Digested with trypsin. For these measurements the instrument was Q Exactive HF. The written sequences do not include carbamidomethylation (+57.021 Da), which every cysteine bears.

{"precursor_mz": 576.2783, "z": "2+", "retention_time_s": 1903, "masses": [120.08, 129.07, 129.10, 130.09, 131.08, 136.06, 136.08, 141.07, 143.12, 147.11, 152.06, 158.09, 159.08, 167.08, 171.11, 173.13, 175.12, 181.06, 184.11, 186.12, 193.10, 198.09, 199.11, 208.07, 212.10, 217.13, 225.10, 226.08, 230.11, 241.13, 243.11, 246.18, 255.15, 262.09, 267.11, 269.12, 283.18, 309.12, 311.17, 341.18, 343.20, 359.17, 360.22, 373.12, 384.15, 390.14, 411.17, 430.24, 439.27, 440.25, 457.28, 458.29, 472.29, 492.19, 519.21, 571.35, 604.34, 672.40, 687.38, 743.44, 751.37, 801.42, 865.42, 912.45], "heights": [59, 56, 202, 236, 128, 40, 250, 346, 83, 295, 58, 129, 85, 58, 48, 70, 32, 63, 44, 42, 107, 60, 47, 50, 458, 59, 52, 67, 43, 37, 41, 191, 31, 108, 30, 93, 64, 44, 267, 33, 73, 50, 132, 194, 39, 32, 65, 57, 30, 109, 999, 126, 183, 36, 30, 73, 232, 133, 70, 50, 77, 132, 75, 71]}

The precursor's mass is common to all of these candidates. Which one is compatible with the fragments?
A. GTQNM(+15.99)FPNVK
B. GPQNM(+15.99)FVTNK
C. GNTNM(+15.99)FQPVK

A
b and y ions with a match: 8 for A, 1 for B and 2 for C.

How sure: confident
Identified fragments: 147.11 -> y1, 246.18 -> y2, 360.22 -> y3, 457.28 -> y4, 604.34 -> y5, 751.37 -> y6, 865.42 -> y7, 159.08 -> b2, 129.10 -> y1-H2O, 130.09 -> y1-NH3, 343.20 -> y3-NH3, 439.27 -> y4-H2O, 440.25 -> y4-NH3, 687.38 -> y6-CH4SO, 801.42 -> y7-CH4SO, 141.07 -> b2-H2O, 269.12 -> b3-H2O, 384.15 -> b4-NH3, 131.08 -> a2, 184.11 -> internal PN-CO, 212.10 -> internal PN, 230.11 -> internal TQ, 243.11 -> internal QN, 262.09 -> internal NM(+15.99), 311.17 -> internal PNV, 359.17 -> internal FPN, 390.14 -> internal QNM(+15.99), 120.08 -> immonium F